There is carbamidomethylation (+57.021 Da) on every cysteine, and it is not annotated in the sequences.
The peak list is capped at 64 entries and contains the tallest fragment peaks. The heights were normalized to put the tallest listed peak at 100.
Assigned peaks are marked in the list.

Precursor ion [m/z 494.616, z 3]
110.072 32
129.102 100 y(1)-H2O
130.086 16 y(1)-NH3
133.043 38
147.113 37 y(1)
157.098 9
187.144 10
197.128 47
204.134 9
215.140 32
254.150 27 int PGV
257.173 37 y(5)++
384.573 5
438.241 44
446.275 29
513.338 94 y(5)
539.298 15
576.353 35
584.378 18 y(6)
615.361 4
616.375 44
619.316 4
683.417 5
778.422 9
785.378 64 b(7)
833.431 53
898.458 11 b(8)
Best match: KLQQGDDLAPGVLK
ID confidence: strong
Modified residues: none
Share of listed intensity explained: 49%
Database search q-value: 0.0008
Taxon: Pseudomonas putida
Neutral mass: 1480.826 Da
Residues the ladder does not order: K1-D7, P10-L13

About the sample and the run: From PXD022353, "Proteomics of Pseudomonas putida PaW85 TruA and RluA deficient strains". This sample is of Pseudomonas putida KT2440 origin. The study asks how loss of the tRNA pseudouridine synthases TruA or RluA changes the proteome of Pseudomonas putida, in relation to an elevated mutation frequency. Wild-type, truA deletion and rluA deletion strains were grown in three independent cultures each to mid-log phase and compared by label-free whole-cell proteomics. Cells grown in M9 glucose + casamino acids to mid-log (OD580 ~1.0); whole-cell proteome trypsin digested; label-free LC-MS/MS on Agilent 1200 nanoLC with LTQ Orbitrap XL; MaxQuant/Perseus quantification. Sample details: strain: PaW85 (KT2440 isogenic); material: whole cells; genotype: truA deletion; medium: M9 glucose + casamino acids; time: mid-log phase. Enzymatic digestion was performed using trypsin. What were the spectra measured on? LTQ Orbitrap XL.